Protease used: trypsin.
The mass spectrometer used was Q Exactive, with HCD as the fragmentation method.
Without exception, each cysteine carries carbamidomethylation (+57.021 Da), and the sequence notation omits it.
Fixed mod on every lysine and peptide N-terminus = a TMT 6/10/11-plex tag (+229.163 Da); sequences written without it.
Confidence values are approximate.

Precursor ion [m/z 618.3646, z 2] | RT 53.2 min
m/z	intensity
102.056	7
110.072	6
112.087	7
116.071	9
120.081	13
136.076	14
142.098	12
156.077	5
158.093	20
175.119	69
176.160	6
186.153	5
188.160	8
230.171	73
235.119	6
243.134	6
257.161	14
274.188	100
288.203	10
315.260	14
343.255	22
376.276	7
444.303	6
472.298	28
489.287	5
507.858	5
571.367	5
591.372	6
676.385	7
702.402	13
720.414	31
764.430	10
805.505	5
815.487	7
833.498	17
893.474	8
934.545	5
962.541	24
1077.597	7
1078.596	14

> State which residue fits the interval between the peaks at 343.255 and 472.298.
The spacing of 129.043 matches glutamate (E), whose residue mass is 129.043.

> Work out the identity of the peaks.
175.119: y1 +R | 274.188: y2 +V | 764.430: y6 | 893.474: y7 +E | 343.255: b1 +L | 472.298: b2 +E | 720.414: b4 +FT | 833.498: b5 +L | 962.541: b6 +E | 158.093: y1-NH3 | 257.161: y2-NH3 | 702.402: b4-H2O | 815.487: b5-H2O | 315.260: a1 | 444.303: a2 | 591.372: a3 | 805.505: a5 | 934.545: a6 | 243.134: internal LE | 102.056: immonium E | 112.087: immonium R-NH3 | 120.081: immonium F | 230.171: intact tag

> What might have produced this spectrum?
LEFTLEVR [confident]

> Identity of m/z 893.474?
m/z 893.474 is assigned as y7, that is, the last 7 residues (EFTLEVR), charge 1+.